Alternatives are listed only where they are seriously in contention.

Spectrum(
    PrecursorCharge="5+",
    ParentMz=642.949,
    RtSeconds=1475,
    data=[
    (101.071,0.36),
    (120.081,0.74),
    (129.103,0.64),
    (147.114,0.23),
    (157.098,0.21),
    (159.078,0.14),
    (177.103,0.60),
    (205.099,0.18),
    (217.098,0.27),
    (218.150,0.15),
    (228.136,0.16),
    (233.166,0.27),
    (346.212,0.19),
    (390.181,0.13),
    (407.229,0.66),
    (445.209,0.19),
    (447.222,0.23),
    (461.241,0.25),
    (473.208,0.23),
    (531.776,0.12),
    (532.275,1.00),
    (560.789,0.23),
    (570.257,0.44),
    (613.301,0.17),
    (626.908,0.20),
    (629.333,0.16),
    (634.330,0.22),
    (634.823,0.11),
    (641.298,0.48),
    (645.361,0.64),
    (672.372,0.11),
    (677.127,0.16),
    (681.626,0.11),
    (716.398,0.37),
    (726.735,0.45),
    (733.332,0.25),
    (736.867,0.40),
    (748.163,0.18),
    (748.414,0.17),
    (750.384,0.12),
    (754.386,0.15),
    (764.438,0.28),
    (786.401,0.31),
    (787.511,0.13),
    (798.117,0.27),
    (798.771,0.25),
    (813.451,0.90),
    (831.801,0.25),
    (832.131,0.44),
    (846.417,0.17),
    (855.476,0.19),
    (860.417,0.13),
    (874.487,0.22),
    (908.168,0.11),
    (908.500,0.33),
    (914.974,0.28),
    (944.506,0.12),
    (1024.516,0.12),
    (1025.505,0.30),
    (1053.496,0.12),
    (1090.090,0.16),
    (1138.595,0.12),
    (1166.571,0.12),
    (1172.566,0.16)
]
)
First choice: GFQGVTGATTIN(+0.98)ETHDAEKPVGLVVIKDGKK (confidence 60%) or GFQGVTGATTINETHDAEKPVGLVVIKDGKK via the M+1 peak (confidence 10%)
A deamidated peptide is hard to tell from a heavier isotope of the unmodified one.
Peak annotations, assuming the first: 101.071 imm Q | 120.081 imm F | 129.103 y1-H2O | 147.114 y1 | 177.103 a2 | 205.099 b2 | 390.181 b4 | 626.908 y12(2+) | 726.735 y20(3+) | 764.438 y21(3+) | 787.511 y7 | 798.117 y22(3+) | 831.801 y23(3+) | 832.131 y23(3+) 13C | 855.476 y24(3+) | 874.487 y25(3+) | 908.168 y26(3+) | 908.500 y26(3+) 13C

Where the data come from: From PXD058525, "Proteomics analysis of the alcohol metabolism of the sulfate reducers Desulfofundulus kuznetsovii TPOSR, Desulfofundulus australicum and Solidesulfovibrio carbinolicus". Sample details: material: cells; genotype: wild type; treatment: electron donor: methanol; dose: 20 mM; medium: sulfate basal medium with cobalt and vitamin B12; time: mid-exponential phase. The proteins underwent trypsin digestion. MS2 spectra: HCD, acquired on Orbitrap Exploris 480.